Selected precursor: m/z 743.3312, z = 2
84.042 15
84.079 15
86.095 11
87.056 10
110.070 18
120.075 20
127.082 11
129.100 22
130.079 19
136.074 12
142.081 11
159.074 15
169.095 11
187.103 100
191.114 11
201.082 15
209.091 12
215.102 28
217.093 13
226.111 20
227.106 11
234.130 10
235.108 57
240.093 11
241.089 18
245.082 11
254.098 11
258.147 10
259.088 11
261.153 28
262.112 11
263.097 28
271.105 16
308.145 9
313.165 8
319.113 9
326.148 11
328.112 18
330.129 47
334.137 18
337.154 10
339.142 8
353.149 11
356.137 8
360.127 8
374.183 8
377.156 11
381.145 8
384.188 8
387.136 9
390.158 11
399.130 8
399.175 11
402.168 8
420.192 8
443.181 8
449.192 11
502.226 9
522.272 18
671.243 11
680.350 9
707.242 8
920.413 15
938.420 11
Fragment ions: imm(E-H2O) 84.042, imm(K-NH3) 84.079, imm(N) 87.056, y1-H2O 129.100, a2 187.103, b2 215.102, y2 261.153, b3 330.129, internal DFA 334.137, internal SANF 420.192, y4 522.272, y6 680.350, y8-H2O 920.413, y8 938.420
Shortlist:
1. DVDFAEESANFNK (0.99)
Mass error: +4.0 ppm; Bonds covered: 6 of 12; Protein match: Flagellin A (flaA, P0A0S1); Organism: Helicobacter pylori; Order not fixed by the main ion series: D1-V2, F4-A5, S8-A9, N10-F11, N12-K13

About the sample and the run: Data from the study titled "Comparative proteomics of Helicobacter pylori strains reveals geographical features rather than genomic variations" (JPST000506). Experimental condition: organism: Helicobacter pylori. Proteins were cut into peptides with trypsin.